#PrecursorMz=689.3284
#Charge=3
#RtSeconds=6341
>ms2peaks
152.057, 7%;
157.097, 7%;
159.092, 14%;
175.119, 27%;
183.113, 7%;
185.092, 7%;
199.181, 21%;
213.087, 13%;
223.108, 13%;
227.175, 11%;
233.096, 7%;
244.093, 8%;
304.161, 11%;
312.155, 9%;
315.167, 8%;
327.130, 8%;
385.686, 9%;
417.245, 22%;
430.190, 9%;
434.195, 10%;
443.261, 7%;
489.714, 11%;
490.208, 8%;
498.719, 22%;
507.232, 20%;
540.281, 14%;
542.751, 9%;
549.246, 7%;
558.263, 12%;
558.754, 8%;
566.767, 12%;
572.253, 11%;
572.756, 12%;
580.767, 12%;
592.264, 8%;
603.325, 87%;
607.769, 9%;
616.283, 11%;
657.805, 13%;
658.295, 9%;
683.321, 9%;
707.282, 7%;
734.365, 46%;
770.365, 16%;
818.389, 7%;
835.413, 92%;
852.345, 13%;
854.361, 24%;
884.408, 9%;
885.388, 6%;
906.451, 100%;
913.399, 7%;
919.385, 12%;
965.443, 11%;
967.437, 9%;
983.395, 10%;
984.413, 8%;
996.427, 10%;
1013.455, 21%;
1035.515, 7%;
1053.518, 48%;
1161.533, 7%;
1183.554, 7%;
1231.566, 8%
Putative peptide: KGEKDPDNEFATMWIER [confident, 99%]
Precursor mass error: +2.8 ppm; Backbone bonds with an ion: 12 of 16; Protein: Dedicator of cytokinesis protein 5 (DOCK5, Q9H7D0); Location: 1470-1486; Order taken from the database: K1-E3, D5-D7
Explained peaks: 906.451 [y7]; 835.413 [y6]; 603.325 [y4]; 1053.518 [y8]; 734.365 [y5]; 175.119 [y1]; 498.719 [b9-NH3++]; 417.245 [y3]; 1013.455 [b9]; 507.232 [b9++]; 770.365 [b7]; 159.092 [W immonium]; 540.281 [b5-H2O]; 213.087 [int(DP)]; 657.805 [b12-H2O++]; 580.767 [b10++]; 572.756 [b10-NH3++ 13C]; 304.161 [y2]; 572.253 [b10-NH3++]; 616.283 [b11++]; 996.427 [b9-NH3]; 434.195 [b8-NH3++]; 607.769 [b11-NH3++]; 658.295 [b12-NH3++]; 884.408 [b8]; 385.686 [b7++]; 683.321 [prec-H2O+++]; 430.190 [int(GEKD)]; 327.130 [int(PDN)]; 1231.566 [b11]; 315.167 [b3]; 244.093 [int(NE)]; 443.261 [b4]; 185.092 [int(DP-CO)]; 233.096 [int(TM)]; 1035.515 [y8-H2O]; 818.389 [y6-NH3]

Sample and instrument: The biological source of the sample is Homo sapiens. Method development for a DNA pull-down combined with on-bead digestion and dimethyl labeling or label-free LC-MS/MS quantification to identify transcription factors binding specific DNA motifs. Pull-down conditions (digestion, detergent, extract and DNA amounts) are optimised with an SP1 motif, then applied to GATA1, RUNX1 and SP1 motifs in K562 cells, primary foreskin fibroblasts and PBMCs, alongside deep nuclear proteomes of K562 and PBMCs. The enzyme used for digestion was trypsin. Fragmentation used: HCD.